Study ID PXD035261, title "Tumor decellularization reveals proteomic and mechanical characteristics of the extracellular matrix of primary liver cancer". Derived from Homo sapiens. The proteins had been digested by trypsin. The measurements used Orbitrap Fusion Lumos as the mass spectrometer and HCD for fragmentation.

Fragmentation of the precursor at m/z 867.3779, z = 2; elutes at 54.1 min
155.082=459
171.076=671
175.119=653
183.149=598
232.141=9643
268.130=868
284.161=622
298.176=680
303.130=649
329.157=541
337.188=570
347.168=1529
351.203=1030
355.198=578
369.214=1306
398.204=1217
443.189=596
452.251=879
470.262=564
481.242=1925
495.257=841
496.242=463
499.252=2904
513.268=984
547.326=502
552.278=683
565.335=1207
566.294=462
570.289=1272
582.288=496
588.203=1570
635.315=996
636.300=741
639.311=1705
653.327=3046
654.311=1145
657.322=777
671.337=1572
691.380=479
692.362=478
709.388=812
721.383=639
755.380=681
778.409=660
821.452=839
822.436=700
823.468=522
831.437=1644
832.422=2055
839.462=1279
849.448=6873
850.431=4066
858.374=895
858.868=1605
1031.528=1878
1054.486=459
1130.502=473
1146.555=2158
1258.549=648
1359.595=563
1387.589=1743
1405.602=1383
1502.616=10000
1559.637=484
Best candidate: C[Carbamidomethyl]Q[Ammonia-loss]C[Carbamidomethyl]RPGFQLQEDGR
Match confidence: toss-up, 40%
Neutral mass: 1732.741 Da
Peak labels:
mz,ion
175.119,y1
232.141,y2
329.157,y3-H2O
347.168,y3
499.252,QLQE internal
588.203,b4
858.374,precursor-H2O^2
858.868,precursor-NH3^2
1146.555,y10
1258.549,b10
1359.595,a11
1387.589,b11
1502.616,b12
1559.637,b13